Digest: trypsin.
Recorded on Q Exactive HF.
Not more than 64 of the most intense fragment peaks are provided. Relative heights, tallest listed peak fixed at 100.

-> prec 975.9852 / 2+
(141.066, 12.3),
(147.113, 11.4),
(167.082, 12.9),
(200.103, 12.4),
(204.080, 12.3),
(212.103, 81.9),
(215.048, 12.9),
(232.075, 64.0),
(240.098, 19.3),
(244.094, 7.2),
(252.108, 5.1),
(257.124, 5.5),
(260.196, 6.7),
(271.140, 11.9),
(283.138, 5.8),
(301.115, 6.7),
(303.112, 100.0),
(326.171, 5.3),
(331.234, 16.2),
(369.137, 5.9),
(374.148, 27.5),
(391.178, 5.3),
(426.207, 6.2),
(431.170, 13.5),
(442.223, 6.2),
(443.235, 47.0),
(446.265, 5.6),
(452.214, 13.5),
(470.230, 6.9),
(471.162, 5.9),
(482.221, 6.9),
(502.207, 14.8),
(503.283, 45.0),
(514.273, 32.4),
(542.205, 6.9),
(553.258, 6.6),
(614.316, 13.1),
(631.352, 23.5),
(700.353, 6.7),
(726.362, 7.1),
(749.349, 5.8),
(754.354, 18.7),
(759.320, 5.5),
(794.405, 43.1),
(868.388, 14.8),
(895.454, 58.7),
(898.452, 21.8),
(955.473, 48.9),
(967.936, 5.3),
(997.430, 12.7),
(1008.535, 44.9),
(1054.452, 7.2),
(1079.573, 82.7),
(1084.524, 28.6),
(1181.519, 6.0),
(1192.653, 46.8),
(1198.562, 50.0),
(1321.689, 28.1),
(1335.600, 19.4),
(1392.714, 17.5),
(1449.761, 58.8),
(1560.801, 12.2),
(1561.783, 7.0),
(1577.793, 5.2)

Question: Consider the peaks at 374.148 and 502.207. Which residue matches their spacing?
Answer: Delta = 128.059; match: glutamine (Q) (residue mass 128.059).

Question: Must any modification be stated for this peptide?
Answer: Yes, report carbamidomethylation on C2.

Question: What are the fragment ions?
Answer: 147.113 [y1], 200.103 [internal AQ], 204.080 [a2], 232.075 [b2], 244.094 [internal GDA], 257.124 [internal AQG], 260.196 [y2], 271.140 [internal AAQ], 301.115 [internal QGD], 303.112 [b3], 331.234 [y3], 374.148 [b4], 431.170 [internal C(cam)AAQ], 446.265 [y4], 502.207 [b5], 503.283 [y5], 542.205 [b6-NH3], 614.316 [y6-NH3], 794.405 [y7], 895.454 [y8], 1008.535 [y9], 1079.573 [y10], 1192.653 [y11], 1321.689 [y12], 1449.761 [y14], 1560.801 [y15-NH3]

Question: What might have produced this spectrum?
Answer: AC(cam)AAQGAEIALTYQGDALK
How sure: 99%

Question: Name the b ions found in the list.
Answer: b2, b3, b4 and b5.

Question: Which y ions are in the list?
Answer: y1, y2, y3, y4, y5, y7, y8, y9, y10, y11, y12 and y14.